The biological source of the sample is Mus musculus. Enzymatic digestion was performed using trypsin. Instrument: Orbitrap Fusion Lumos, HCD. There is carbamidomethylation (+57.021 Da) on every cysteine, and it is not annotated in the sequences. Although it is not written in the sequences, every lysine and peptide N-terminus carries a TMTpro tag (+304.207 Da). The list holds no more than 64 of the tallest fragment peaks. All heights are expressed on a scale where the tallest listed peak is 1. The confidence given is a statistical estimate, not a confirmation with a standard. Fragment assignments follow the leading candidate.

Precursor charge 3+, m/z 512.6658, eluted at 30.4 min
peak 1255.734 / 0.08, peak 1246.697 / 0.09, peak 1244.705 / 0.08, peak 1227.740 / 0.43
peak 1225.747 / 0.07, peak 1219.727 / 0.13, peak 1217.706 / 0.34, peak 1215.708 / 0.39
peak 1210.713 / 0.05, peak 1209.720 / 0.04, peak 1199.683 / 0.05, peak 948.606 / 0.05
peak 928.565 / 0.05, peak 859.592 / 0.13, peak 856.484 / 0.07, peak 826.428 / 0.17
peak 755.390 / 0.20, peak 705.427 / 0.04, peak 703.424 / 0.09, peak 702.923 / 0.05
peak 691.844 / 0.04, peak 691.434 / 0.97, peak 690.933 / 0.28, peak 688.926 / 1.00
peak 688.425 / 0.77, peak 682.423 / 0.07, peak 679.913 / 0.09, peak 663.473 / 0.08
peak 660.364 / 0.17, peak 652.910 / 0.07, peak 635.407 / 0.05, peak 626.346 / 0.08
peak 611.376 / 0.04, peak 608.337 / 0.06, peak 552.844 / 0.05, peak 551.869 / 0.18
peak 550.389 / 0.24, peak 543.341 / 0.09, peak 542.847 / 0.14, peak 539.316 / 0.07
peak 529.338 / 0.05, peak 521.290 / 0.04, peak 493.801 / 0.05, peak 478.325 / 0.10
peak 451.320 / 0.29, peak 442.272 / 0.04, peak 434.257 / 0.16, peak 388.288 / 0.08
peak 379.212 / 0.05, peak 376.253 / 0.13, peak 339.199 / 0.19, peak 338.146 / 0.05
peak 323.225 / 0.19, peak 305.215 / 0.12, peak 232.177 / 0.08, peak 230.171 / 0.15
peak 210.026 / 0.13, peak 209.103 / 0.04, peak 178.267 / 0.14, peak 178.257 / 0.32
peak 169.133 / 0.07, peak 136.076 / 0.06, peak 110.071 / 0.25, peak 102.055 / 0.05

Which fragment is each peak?
451.320 is y(1); 550.389 is y(2); 663.473 is y(3); 859.592 is y(5); 551.869 is y(7)++; 434.257 is b(1); 521.290 is b(2); 339.199 is b(3)++; 493.801 is b(6)++; 543.341 is b(7)++; 660.364 is b(3)-NH3; 379.212 is b(4)-NH3++; 856.484 is b(5)-NH3; 102.055 is Imm-E; 305.215 is intact tag

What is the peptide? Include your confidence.
ESRPVIVK
Reliability: 0.99

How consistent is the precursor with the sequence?
From the calculated m/z, 512.6637, an error of +4.1 ppm follows.

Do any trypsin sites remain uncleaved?
None were missed.